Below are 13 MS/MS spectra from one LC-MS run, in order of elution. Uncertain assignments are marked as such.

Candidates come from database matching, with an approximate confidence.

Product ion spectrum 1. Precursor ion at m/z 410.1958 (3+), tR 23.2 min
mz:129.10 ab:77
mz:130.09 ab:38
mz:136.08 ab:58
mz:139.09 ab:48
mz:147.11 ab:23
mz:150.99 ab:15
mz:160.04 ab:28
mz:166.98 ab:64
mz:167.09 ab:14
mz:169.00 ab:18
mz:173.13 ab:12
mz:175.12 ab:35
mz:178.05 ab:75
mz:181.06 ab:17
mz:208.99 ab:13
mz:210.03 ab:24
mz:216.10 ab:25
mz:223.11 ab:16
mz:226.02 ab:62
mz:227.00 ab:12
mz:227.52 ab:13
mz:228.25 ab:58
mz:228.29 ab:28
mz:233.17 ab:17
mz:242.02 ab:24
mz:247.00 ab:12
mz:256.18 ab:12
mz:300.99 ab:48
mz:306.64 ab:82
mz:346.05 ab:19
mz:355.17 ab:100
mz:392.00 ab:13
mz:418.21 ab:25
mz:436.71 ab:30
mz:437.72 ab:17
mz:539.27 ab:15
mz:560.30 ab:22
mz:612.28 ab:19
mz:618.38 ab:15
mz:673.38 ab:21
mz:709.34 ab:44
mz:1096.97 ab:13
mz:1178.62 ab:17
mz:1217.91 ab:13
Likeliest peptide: NEIYPH[Carbamidomethyl]QDR, 75%; else anything else, 25%
Ions assigned: imm(Y) 136.08, y1+ 175.12, a2+ 216.10, y4++ 306.64, y5++ 355.17, y3+ 418.21, y6++ 436.71, y4+ 612.28, y5+ 709.34

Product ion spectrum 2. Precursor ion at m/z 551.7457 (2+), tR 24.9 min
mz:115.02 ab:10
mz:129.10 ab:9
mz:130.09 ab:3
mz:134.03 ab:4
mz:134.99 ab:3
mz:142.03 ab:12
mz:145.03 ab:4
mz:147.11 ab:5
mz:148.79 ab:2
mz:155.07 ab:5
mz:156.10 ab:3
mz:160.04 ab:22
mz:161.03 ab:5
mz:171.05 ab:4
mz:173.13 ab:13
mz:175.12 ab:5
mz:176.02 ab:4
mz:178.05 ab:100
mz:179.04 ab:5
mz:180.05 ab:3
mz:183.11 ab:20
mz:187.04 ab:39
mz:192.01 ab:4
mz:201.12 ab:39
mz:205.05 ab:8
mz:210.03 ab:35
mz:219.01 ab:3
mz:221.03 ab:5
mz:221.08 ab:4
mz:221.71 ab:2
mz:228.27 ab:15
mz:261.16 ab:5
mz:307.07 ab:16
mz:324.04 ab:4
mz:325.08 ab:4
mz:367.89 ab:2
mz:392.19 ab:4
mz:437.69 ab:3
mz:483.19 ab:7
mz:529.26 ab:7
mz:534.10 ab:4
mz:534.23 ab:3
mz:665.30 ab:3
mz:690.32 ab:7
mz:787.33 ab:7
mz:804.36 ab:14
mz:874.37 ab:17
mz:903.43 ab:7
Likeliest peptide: EVSEEHMNK, 90%
Mods: none; Explained intensity: 19%; Bond coverage: 6 of 8; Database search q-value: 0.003
Ions assigned: y1-H2O+ 129.10, y1-NH3+ 130.09, y1+ 147.11, a2+ 201.12, y2+ 261.16, y3+ 392.19, y7++ 437.69, y4+ 529.26, y6+ 787.33, y7+ 874.37

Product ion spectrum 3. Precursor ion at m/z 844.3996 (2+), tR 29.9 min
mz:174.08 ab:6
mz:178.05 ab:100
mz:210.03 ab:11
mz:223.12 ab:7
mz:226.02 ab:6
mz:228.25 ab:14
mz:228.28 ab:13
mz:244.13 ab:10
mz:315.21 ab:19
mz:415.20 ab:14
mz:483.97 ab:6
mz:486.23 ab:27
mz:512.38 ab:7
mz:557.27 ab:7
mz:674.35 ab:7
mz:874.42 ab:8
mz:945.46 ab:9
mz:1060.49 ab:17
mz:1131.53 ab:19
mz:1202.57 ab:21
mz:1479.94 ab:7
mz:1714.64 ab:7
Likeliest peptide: [Carbamidomethyl]-VSGNAAADAAESNSAPAK, 70%; else anything else, 30%
Ions assigned: b2+ 244.13, y3+ 315.21, b4+ 415.20, b5+ 486.23, b6+ 557.27, y7+ 674.35, y9+ 874.42, y10+ 945.46, y11+ 1060.49, y12+ 1131.53, y13+ 1202.57

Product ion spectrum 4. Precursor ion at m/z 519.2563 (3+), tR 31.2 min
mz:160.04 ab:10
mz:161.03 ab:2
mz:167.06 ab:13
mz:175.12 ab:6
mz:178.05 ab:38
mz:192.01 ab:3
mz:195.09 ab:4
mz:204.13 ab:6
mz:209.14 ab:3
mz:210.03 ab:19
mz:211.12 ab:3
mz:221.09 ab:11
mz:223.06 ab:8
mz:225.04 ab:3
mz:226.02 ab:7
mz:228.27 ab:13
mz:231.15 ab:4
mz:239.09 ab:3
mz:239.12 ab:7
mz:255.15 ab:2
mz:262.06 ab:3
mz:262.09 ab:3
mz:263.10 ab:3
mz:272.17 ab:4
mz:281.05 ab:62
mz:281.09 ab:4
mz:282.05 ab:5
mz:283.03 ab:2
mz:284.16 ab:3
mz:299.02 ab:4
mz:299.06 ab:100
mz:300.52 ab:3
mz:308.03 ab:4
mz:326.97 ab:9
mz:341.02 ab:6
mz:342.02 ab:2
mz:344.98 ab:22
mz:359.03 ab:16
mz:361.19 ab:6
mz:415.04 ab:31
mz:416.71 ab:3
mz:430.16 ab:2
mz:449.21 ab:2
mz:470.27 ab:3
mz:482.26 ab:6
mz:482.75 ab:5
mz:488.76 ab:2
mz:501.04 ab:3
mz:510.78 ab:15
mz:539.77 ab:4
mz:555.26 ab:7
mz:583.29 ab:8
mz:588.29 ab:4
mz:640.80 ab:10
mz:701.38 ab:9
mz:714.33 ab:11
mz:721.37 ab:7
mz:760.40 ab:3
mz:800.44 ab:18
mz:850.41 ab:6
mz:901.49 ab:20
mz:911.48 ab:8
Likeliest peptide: KFDSDLEGH[Carbamidomethyl]PTPR, 40%; else anything else, 60%
Ions assigned: y1+ 175.12, y2-NH3+ 255.15, y2+ 272.17, y6++ 361.19, y7-H2O++ 416.71, y4+ 470.27, y8++ 482.26, y9++ 539.77, y10++ 583.29, y11++ 640.80, y12++ 714.33, y6+ 721.37, y7+ 850.41

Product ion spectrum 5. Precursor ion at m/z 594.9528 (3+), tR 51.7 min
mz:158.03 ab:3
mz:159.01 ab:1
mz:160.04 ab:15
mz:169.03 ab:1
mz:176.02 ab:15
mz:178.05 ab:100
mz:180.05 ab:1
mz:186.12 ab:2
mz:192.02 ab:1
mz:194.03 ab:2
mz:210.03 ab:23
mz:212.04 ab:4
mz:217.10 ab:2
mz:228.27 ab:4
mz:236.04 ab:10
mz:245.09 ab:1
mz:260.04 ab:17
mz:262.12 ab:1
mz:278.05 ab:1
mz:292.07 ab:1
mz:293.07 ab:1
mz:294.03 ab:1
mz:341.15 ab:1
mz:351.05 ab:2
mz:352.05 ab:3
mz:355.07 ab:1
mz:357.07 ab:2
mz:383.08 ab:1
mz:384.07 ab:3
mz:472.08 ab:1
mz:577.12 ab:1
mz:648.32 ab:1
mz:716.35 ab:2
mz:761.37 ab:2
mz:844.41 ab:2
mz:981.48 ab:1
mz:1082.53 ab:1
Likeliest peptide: FNPENVTHGAPEDTVR, 90%
Mods: none; Explained intensity: 5%; Bond coverage: 6 of 15; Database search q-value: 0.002
Ions assigned: b2-NH3+ 245.09, b2+ 262.12, y12++ 648.32, y6+ 716.35, y14++ 761.37, y8+ 844.41, y9+ 981.48, y10+ 1082.53

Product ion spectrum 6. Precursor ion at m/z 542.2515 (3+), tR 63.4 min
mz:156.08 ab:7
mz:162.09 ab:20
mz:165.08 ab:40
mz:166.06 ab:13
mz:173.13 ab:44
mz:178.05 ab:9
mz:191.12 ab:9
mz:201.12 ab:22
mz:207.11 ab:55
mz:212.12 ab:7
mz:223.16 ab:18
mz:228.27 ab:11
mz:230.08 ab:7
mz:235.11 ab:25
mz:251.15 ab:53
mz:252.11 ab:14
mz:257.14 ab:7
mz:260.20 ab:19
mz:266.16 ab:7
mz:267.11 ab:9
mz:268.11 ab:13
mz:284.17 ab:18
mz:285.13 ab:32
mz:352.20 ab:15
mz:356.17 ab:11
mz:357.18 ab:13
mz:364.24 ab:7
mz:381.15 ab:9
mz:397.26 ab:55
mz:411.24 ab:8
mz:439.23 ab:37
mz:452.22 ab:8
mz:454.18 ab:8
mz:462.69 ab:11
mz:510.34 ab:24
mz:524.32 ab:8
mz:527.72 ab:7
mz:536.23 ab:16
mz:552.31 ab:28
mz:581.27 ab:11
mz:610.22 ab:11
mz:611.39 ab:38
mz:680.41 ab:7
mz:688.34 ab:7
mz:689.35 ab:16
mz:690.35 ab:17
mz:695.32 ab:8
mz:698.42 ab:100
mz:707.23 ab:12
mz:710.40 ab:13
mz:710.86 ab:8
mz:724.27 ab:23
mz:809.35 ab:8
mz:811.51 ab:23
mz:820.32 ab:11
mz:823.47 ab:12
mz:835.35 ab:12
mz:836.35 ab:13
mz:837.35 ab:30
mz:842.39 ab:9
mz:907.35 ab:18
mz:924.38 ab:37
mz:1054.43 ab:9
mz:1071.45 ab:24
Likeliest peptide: not identified

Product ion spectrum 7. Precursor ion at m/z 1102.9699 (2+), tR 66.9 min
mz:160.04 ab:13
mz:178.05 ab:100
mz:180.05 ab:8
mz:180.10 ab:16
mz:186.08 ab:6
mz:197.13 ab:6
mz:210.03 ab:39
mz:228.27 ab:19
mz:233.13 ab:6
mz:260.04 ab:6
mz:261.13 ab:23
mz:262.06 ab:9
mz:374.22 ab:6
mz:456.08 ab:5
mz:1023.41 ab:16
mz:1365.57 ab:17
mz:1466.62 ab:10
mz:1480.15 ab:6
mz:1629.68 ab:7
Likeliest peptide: IM[Oxidation]ISDYTGDAVEQDESAGC[Carbamidomethyl]K, 90%
Mods: oxidation on M2 and carbamidomethylation on C19; Explained intensity: 29%; Bond coverage: 6 of 19; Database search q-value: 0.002
Ions assigned: b2-CH4SO+ 197.13, a2+ 233.13, b2+ 261.13, b3+ 374.22, y9+ 1023.41, y13+ 1365.57, y14+ 1466.62, y15+ 1629.68

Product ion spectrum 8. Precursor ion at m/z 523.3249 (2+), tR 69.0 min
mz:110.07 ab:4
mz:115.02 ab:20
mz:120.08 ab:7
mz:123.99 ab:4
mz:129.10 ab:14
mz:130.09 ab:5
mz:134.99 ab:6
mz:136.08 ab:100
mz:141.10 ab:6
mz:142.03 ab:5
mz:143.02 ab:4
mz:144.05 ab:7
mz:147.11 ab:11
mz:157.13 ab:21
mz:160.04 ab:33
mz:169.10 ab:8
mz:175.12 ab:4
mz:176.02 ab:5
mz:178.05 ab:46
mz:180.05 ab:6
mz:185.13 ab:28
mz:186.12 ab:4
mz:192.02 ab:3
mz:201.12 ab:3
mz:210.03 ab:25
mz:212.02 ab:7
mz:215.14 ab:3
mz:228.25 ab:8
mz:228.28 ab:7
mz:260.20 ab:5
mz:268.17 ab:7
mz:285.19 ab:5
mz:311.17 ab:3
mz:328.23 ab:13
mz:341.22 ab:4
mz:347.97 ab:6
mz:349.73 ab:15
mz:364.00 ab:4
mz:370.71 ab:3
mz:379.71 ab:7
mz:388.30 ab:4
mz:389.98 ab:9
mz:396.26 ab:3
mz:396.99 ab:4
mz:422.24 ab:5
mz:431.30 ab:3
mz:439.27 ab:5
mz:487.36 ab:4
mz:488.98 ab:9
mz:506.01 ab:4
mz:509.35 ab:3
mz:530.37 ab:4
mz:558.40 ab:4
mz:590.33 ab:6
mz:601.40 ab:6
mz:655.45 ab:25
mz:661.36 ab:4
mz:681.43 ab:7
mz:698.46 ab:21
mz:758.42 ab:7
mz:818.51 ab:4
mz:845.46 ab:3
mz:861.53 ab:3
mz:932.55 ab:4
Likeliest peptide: IAYPAVK[Carbamyl]LK, 90%
Mods: carbamylation on K7; Explained intensity: 42%; Bond coverage: 8 of 8; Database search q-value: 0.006
Ions assigned: y1-H2O+ 129.10, y1-NH3+ 130.09, imm(Y) 136.08, y1+ 147.11, a2+ 157.13, b2+ 185.13, y2+ 260.20, int PAV 268.17, y6-NH3++ 341.22, y6++ 349.73, y3+ 431.30, int PAVK[Carbamyl] 439.27, y4+ 530.37, y5+ 601.40, y6-NH3+ 681.43, y6+ 698.46, y7+ 861.53, y8+ 932.55

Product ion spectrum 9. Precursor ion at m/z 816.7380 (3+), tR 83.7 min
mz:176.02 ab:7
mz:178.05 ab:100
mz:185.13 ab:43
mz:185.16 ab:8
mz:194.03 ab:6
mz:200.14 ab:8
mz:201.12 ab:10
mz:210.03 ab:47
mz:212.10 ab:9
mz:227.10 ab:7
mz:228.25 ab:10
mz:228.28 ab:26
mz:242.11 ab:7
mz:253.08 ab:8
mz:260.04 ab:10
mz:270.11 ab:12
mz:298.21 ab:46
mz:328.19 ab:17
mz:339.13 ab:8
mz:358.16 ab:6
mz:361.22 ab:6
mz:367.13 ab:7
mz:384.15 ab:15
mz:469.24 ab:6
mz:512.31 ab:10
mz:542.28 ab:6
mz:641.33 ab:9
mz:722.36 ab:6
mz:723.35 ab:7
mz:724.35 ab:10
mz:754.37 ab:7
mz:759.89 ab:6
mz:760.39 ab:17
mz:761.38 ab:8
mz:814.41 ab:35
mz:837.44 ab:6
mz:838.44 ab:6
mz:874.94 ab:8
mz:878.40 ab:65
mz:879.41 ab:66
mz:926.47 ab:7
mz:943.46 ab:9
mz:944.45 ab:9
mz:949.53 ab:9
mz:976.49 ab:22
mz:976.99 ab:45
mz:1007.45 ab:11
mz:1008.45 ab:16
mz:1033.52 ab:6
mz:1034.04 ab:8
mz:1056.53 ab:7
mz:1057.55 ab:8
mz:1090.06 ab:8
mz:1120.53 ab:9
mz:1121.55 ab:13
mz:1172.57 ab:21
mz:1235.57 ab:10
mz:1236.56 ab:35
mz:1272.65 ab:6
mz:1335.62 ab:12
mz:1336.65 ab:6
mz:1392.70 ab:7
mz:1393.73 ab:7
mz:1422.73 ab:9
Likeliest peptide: D[Carbamidomethyl]PNIGFNIQSEIHREPYAYK, 25%; else [Carbamidomethyl]-DPNIGFNIQSEIHREPYAYK, 10%; else anything else, 65%
Ions assigned (first sequence): a2+ 242.11, b2+ 270.11, b3-NH3+ 367.13, b3+ 384.15, y5+ 641.33, y7+ 926.47, b16-NH3++ 944.45, y16++ 976.49, y16++ iso1 976.99, b9+ 1056.53, y18++ 1090.06, y11+ 1392.70

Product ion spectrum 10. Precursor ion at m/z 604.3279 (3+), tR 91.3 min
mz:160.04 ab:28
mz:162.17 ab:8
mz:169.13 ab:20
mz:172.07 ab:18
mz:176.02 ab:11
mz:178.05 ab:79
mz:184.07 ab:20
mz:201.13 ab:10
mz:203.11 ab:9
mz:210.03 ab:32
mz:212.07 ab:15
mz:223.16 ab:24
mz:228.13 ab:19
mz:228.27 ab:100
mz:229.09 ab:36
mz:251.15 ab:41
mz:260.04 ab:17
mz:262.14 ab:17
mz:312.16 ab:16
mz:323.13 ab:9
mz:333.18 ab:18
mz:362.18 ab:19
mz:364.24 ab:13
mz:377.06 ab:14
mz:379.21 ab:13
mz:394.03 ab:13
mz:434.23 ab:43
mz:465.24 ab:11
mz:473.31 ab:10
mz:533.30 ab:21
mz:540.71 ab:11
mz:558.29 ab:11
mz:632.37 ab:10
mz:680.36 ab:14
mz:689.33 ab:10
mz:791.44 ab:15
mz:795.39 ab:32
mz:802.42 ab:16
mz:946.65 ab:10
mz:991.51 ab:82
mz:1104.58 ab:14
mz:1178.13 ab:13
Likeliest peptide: NNVQIHLPVDFVTADK with an M+1 precursor, 90%
Mods: none; Explained intensity: 38%; Bond coverage: 9 of 15; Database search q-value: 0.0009
Ions assigned: b2-NH3+ 212.07, b2+ 229.09, y2+ 262.14, int PVD 312.16, y3+ 333.18, int IHL 364.24, y4+ 434.23, y5+ 533.30, y6+ 680.36, b6-NH3+ 689.33, y14++ 791.44, y7+ 795.39, b7-NH3+ 802.42, y9+ 991.51, y10+ 1104.58

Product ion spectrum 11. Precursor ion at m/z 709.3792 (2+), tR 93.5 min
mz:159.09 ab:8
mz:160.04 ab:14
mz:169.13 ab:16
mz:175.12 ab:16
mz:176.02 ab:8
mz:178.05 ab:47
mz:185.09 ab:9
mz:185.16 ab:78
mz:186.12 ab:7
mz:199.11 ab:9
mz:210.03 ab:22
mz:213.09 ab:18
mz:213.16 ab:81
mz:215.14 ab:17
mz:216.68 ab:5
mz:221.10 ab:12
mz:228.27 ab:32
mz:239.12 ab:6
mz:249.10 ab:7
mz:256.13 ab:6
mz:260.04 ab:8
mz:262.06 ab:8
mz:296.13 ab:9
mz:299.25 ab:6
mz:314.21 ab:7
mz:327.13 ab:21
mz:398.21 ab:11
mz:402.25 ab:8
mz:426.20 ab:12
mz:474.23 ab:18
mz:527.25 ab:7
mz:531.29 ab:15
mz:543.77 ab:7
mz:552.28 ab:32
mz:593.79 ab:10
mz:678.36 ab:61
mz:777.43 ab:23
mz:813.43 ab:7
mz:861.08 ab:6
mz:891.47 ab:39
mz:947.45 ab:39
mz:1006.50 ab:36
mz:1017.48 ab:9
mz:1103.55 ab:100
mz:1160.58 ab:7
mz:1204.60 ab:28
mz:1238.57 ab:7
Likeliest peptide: VLTPDNVFENLR with an M+1 precursor, 99%
Mods: none; Explained intensity: 65%; Bond coverage: 9 of 11; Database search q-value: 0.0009; Source protein: alanine transaminase (LOC112461946, A0A6J1QML9)
Ions assigned: y1+ 175.12, int PD-CO 185.09, a2+ 185.16, int TP 199.11, int PD 213.09, b2+ 213.16, int LT 215.14, b3+ 314.21, int PDN 327.13, y3+ 402.25, int PDNV 426.20, y4+ 531.29, y9-NH3++ 543.77, y9++ 552.28, y10-H2O++ 593.79, y5+ 678.36, y6+ 777.43, y7+ 891.47, y8+ 1006.50, y9+ 1103.55, y10+ 1204.60

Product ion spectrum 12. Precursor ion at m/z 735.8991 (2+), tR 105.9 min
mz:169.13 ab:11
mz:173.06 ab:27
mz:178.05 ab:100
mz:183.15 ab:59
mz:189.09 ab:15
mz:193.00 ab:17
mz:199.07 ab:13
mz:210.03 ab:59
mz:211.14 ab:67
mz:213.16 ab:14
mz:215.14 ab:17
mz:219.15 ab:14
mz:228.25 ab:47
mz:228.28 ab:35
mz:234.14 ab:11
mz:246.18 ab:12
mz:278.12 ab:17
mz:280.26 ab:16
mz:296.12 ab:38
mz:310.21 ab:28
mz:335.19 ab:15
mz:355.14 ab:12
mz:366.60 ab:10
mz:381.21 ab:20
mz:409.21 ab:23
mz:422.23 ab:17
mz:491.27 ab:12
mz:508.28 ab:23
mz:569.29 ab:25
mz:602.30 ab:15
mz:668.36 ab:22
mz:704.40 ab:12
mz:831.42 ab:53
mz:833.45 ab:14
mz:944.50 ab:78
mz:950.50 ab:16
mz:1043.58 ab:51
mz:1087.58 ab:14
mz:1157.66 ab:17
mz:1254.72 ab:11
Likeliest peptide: ESPLVLYVFSTSK with an M+1 precursor, 99%
Mods: none; Explained intensity: 38%; Bond coverage: 8 of 12; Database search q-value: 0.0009
Ions assigned: a2+ 189.09, b2-H2O+ 199.07, y2+ 234.14, b3-H2O+ 296.12, int PLV 310.21, y3+ 335.19, b4-H2O+ 409.21, y4+ 422.23, b5-H2O+ 508.28, y5+ 569.29, y6+ 668.36, y7+ 831.42, y8+ 944.50, y9+ 1043.58

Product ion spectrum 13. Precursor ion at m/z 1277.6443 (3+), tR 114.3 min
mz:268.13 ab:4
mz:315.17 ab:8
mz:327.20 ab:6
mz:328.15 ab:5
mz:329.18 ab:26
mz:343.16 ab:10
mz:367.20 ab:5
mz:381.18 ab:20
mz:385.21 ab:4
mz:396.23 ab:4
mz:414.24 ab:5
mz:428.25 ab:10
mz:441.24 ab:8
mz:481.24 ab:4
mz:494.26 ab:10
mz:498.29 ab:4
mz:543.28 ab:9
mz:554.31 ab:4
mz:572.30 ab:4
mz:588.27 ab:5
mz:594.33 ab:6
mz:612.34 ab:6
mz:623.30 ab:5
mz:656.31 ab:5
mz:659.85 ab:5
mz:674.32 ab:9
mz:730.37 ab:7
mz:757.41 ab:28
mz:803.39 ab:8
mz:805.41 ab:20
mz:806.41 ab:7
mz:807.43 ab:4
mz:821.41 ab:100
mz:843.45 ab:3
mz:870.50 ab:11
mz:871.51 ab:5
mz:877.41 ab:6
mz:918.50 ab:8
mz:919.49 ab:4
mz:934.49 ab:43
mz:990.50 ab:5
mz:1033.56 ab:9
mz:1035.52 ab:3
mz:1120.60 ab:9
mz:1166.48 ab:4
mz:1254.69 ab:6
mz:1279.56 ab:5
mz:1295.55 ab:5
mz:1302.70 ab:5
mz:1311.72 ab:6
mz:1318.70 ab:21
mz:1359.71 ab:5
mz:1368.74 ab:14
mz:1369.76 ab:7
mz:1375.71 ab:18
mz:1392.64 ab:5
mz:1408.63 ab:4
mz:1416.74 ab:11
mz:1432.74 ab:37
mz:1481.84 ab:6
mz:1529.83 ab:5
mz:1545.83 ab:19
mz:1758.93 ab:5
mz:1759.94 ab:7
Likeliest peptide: VVDN[Deamidated]PVYLSDLGAALTGADAQELQQVLEEM[Oxidation]DILKR, 35%; else VVDNPVYLSDLGAALTGADAQELQQVLEEM[Oxidation]DILKR with an M+1 precursor, 10%; else VVDNPVYLSDLGAALTGADAQ[Deamidated]ELQQVLEEM[Oxidation]DILKR, 5%; else anything else, 50%
Ions assigned (first sequence): y6++ 396.23, y13-NH3++ 807.43, y14+ 1759.94

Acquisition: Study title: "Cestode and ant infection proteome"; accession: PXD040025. Sample from Temnothorax nylanderi. Digestion: trypsin. Run on Q Exactive HF, fragmented with HCD.